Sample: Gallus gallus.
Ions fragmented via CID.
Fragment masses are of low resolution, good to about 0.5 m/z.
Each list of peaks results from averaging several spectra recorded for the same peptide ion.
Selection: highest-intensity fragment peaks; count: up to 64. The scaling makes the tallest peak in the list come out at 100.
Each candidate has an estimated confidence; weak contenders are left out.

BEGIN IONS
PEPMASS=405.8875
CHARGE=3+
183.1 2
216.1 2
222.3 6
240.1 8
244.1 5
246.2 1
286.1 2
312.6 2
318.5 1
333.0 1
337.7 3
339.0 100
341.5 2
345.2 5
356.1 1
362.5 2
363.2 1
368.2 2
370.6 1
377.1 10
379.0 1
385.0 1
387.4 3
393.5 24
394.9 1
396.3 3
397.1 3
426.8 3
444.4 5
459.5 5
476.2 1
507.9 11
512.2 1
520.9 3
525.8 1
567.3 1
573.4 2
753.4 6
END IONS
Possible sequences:
#1 AEYVGSALLHR (good, 90%)
Mods: none
Chemical formula: C54H86N16O16
Theoretical neutral mass: 1214.6408 Da
Residues whose order the peaks leave open: A1-E2, G5-L8, L9-R11
Assignments:
183.1,b2-H2O
368.2,y7-H2O(2+)
377.1,y7(2+)
387.4,b8-H2O(2+)
396.3,b8(2+)
426.8,y8(2+)
507.9,y9(2+)
753.4,y7